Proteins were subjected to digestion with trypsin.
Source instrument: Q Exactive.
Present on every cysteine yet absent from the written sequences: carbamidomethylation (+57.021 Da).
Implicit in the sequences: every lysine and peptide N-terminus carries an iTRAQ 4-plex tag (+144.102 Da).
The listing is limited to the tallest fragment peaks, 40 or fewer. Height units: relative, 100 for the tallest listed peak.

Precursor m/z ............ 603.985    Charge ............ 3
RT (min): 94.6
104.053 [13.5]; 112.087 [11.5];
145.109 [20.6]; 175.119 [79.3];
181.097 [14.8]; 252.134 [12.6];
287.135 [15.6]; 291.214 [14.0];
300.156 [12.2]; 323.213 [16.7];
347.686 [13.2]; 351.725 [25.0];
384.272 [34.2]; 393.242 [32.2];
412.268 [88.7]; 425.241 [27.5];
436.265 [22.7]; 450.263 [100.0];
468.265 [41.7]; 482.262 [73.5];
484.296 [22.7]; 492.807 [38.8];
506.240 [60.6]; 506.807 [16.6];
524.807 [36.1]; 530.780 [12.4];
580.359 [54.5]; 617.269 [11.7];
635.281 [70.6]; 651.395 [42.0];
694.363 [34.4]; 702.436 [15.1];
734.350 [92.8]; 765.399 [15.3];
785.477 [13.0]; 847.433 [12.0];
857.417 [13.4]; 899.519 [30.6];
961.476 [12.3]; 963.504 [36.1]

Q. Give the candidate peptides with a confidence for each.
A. VKEGM[+15.9949]NIVEAMER (very strong, 99%)

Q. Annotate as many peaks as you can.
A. 104.05 imm M, 112.09 imm R-NH3, 145.11 tag ion, 175.12 y1, 287.14 y2-NH3, 300.16 int(VEA), 323.21 b3++, 351.73 b4++, 425.24 b5++, 482.26 b6++, 506.24 y4, 617.27 y5-H2O, 635.28 y5, 702.44 b4, 734.35 y6, 785.48 b5-CH4SO, 847.43 y7, 899.52 b6-CH4SO, 961.48 y8

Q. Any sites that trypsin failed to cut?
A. It contains 1, located after K2.

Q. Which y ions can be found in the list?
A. y1, y4, y5, y6, y7 and y8.

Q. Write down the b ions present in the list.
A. b3, b4, b5 and b6.